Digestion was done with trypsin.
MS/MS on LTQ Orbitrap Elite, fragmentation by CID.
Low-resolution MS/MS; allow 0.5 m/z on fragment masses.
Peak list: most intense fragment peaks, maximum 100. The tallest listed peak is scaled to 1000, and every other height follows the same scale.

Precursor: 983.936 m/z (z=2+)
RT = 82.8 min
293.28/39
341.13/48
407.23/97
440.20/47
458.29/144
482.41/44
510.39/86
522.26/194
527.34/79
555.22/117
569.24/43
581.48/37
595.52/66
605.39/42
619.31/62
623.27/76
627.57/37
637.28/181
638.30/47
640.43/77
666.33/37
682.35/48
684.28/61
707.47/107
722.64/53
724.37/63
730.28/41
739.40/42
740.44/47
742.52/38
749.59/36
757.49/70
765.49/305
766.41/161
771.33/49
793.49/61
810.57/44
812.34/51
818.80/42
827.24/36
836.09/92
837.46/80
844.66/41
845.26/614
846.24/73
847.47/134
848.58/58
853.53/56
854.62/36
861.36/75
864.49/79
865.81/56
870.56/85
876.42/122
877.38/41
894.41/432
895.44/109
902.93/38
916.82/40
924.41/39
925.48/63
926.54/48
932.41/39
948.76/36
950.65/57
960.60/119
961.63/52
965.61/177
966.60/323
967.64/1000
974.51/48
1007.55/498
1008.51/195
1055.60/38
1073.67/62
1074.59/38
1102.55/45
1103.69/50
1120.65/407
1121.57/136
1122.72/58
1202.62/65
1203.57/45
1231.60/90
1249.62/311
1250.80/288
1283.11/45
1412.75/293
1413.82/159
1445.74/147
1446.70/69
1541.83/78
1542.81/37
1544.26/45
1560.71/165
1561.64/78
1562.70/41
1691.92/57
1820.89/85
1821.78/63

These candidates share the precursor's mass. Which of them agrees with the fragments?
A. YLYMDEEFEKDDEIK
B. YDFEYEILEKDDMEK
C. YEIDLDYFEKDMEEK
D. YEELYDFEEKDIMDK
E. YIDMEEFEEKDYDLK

It's B: YDFEYEILEKDDMEK. Matched b and y ion counts: 6 for A, 22 for B, 10 for C, 8 for D and 4 for E.

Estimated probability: 99%
Fragment ions: y(13)^2 at 845.26; y(8) at 1007.55; y(7) at 894.41; y(9) at 1120.65; y(10) at 1249.62; y(6) at 765.49; y(11) at 1412.75; y(10) isotope at 1250.80; y(8) isotope at 1008.51; y(4) at 522.26; y(5) at 637.28; b(12) at 1560.71; y(6) isotope at 766.41; y(11) isotope at 1413.82; b(11) at 1445.74; y(9) isotope at 1121.57; b(6) at 847.47; y(7)-H2O at 876.42; b(7) at 960.60; b(4) at 555.22; y(7) isotope at 895.44; y(3) at 407.23; y(13)-H2O^2 at 836.09; y(10)-H2O at 1231.60; b(14) at 1820.89; b(13)-H2O^2 at 837.46; a(4) at 527.34; y(12) at 1541.83; b(12) isotope at 1561.64; b(11) isotope at 1446.70; b(9) at 1202.62; b(14) isotope at 1821.78; b(8) at 1073.67; y(5)-H2O at 619.31; b(6) isotope at 848.58; b(13) at 1691.92; b(7) isotope at 961.63; y(9)-NH3 at 1103.69; y(5) isotope at 638.30; b(9) isotope at 1203.57; y(9)-H2O at 1102.55; b(8)-H2O at 1055.60; b(8) isotope at 1074.59